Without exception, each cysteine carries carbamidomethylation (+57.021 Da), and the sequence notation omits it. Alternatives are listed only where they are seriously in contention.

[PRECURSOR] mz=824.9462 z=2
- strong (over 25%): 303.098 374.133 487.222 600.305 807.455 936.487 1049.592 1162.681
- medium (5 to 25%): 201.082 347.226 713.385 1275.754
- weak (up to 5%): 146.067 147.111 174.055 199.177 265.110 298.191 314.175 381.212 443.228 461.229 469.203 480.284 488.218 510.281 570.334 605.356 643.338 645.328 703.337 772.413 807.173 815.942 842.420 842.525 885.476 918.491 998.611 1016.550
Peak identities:
m/z 147.111: y1+ +K
m/z 347.226: y3+ +TV
m/z 510.281: y4+ +Y
m/z 807.455: y7+ +PSL
m/z 936.487: y8+ +E
m/z 1049.592: y9+ +L
m/z 1162.681: y10+ +I
m/z 1275.754: y11+ +L
m/z 174.055: b1+ +[Acetyl]-M
m/z 303.098: b2+ +E
m/z 374.133: b3+ +A
m/z 487.222: b4+ +L
m/z 600.305: b5+ +I
m/z 713.385: b6+ +L
m/z 842.420: b7+ +E
m/z 605.356: y5-H2O+
m/z 918.491: y8-H2O+
m/z 469.203: b4-H2O+
m/z 146.067: a1+
m/z 815.942: precursor-H2O++
m/z 201.082: internal EA
m/z 461.229: internal PSLY
m/z 488.218: b4+ 13C
Best candidate: [Acetyl]-MEALILEPSLYTVK, probability 99%
Modifications: acetylation on the N-terminus
Chemical formula: C76H125N15O23S
Calculated monoisotopic mass: 1647.8793 Da
Precursor error: -0.9 ppm
Bond coverage: 10 of 13
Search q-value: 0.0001
Precursor neutral mass: 1647.878 Da

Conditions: The enzyme used for digestion was trypsin.